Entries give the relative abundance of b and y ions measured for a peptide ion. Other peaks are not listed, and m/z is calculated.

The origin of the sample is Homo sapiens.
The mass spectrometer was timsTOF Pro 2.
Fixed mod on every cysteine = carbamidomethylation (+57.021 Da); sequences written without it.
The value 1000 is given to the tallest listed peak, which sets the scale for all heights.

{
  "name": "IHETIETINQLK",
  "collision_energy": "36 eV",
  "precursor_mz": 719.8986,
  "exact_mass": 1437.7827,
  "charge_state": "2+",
  "mass": [251.1503,380.1928,388.2554,481.2405,502.2984,594.3246,615.3824,716.4301,723.3672,824.4149,845.4727,937.4989,958.5568,1059.6045,1179.6005,1188.6471,1292.6844,1325.7059],
  "y": [1000,595,622,487,236,459,169,669,534,615,696,608,351,480,351,642,561,635],
  "assignment": ["b2","b3","y3","b4","y4","b5","y5","y6","b6","b7","y7","b8","y8","y9","b10","y10","b11","y11"]
}

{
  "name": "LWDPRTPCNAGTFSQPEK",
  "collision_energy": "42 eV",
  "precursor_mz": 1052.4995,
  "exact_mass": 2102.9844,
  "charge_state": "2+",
  "mass": [276.1554,373.2082,588.2988,769.3992,1026.4825,1211.5626,1335.5997],
  "y": [1000,854,885,469,781,458,104],
  "assignment": ["y2","y3","y5","b6","b8","b10","y12"]
}

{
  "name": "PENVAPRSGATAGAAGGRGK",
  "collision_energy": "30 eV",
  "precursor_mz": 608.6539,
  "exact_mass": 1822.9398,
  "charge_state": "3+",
  "mass": [227.1026,308.6799,337.1906,341.1456,382.7061,417.2568,474.2783,511.2511,545.3154,576.2938,604.8046,640.3231,657.3553,673.3740,692.8738,704.3524,742.4080,744.4111,799.4295,863.9508,979.4955],
  "y": [493,648,559,305,671,582,413,652,502,512,451,296,371,549,427,441,615,568,1000,451,366],
  "assignment": ["b2","y7^2","y8^2","b3","b7^2","y4","y5","b5","y6","b12^2","b13^2","b14^2","y15^2","y8","y16^2","b16^2","y17^2","y9","y18^2","y19^2","b10"]
}

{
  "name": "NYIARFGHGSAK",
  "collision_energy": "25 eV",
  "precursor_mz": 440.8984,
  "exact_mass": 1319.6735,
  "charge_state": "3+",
  "mass": [362.2034,391.1976,465.7488,499.2623,508.7567,522.2909,556.2838,603.8226,703.3522,822.4257,930.4904],
  "y": [354,559,794,361,72,1000,327,650,300,323,354],
  "assignment": ["y4","b3","y9^2","y5","b9^2","y10^2","y6","y11^2","y7","b7","y9"]
}

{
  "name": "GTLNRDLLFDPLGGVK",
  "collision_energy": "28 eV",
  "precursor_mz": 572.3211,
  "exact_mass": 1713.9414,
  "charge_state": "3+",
  "mass": [570.3610,657.3315,678.3695,685.3879,722.4014,770.4155,778.9434,832.4564,883.4996],
  "y": [662,406,872,451,1000,308,699,511,256],
  "assignment": ["y6","b6","b12^2","y7","y13^2","b7","y14^2","y8","b8"]
}

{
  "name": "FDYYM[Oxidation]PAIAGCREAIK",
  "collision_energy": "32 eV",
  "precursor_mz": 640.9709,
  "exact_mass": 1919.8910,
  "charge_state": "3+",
  "mass": [263.1026,331.2340,426.1660,452.7371,589.2293,593.3240,616.3777,666.8417,736.2647,748.3734,829.9051,831.3580,833.4298,887.4186,887.9000,904.4669,1017.5510,1088.5881,1185.6409,1332.6763],
  "y": [297,134,232,335,189,737,206,804,184,1000,304,280,211,287,227,194,201,167,203,179],
  "assignment": ["b2","y3","b3","y8^2","b4","y11^2","y5","y12^2","b5","y13^2","y14^2","b14^2","y7","y15^2","b15^2","y8","y9","y10","y11","y12"]
}

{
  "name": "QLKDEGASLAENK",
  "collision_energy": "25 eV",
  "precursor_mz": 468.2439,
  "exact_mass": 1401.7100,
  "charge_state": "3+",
  "mass": [261.1557,331.1794,371.6901,390.1983,415.2061,461.2354,507.2668,574.3195,581.2910,637.8329,661.3515,732.3887,742.3730,789.4101,829.4050,1013.5262],
  "y": [296,396,696,382,585,1000,526,467,489,463,444,211,204,382,215,233],
  "assignment": ["y2","y6^2","b7^2","y3","b8^2","y4","b10^2","y5","y11^2","y12^2","y6","y7","b7","y8","b8","b10"]
}

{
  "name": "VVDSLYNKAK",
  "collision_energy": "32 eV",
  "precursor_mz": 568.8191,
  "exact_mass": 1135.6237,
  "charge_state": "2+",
  "mass": [314.1711,346.2449,401.2031,460.2878,623.3511,677.3505,736.4352,791.3934,823.4672,938.4942,990.5255,1037.5626],
  "y": [135,165,75,208,288,118,261,14,388,1000,34,188],
  "assignment": ["b3","y3","b4","y4","y5","b6","y6","b7","y7","y8","b9","y9"]
}